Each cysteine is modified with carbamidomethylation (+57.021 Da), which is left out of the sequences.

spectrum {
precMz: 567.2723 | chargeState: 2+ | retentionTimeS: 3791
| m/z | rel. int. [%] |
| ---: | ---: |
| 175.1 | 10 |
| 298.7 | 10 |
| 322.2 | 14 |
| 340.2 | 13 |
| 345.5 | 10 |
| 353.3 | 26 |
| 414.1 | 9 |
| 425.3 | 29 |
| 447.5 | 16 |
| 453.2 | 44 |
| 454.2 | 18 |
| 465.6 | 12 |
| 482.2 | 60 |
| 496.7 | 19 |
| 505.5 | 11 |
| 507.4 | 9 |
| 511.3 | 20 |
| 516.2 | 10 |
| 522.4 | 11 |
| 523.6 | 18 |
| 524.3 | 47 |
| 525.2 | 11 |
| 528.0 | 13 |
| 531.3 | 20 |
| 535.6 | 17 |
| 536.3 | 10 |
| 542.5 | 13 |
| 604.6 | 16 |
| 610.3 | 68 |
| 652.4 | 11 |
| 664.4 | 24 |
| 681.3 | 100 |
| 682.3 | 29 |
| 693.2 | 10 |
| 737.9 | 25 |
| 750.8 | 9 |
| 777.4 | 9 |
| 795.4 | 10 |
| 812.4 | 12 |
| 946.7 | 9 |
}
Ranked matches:
  (-17.03)-QEVLAQCFR, probability 0.99
Mods: cyclisation to pyroglutamate on the N-terminus; Elemental formula: C49H76N14O15S; Calculated mass: 1132.5335 Da; Mass error: -3.1 ppm; Share of listed intensity explained: 57%; Cleavages seen: 7 of 8
Fragment annotation: 175.1 [y1]; 322.2 [y2]; 340.2 [b3]; 447.5 [y7++]; 453.2 [b4]; 454.2 [b4 isotope]; 482.2 [y3]; 524.3 [b5]; 525.2 [b5 isotope]; 610.3 [y4]; 652.4 [b6]; 681.3 [y5]; 682.3 [y5 isotope]; 777.4 [y6-NH3]; 795.4 [b7-NH3]; 812.4 [b7]

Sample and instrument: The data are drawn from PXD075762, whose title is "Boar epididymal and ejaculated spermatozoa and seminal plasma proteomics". The sample was sourced from Sus scrofa domesticus. Sample details: strain: Pietrain; material: ejaculated spermatozoa; health: mature fertile; fraction: gel band 3; extract: SDS extraction, SDS-PAGE in-gel tryptic digest. Digestion enzyme: trypsin. Spectra were acquired by CID fragmentation; the instrument was LTQ Orbitrap Velos. Expect fragment mass errors of up to 0.5 m/z.